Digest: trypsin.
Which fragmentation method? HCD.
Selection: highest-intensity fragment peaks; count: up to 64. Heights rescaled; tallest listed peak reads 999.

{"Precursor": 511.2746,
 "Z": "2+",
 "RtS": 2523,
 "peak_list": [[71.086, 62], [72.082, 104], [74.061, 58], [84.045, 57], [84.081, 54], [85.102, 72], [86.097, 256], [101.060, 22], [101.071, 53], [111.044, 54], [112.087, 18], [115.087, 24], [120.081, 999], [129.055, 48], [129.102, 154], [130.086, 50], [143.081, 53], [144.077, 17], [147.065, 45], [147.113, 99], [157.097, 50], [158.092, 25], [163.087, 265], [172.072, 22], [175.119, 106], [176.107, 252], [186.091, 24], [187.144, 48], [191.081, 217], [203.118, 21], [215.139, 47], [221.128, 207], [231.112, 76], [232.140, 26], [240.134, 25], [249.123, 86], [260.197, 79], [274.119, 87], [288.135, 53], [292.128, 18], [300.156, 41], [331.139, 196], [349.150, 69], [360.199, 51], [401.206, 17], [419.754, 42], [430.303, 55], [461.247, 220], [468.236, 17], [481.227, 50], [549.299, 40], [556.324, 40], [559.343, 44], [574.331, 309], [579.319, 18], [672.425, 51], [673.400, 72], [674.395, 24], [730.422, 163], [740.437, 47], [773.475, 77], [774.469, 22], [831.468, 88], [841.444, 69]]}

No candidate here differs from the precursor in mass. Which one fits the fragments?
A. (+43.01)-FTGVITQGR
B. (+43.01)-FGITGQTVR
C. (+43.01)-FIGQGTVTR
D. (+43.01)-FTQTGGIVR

Answer A: (+43.01)-FTGVITQGR.

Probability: 0.99
Fragment assignments:
  120.081 imm. F
  574.331 y5
  163.087 a1
  86.097 imm. L/I
  461.247 y4
  191.081 b1
  331.139 b3-H2O
  730.422 y7
  129.102 int. GV-CO
  175.119 y1
  72.082 imm. V
  831.468 y8
  274.119 b2-H2O
  673.400 y6
  349.150 b3
  74.061 imm. T
  84.045 imm. Q-NH3
  101.071 imm. Q
  360.199 y3
  157.097 int. GV
  187.144 int. IT-CO
  215.139 int. IT
  556.324 y5-H2O
  232.140 y2
  158.092 y1-NH3
  292.128 b2
  112.087 imm. R-NH3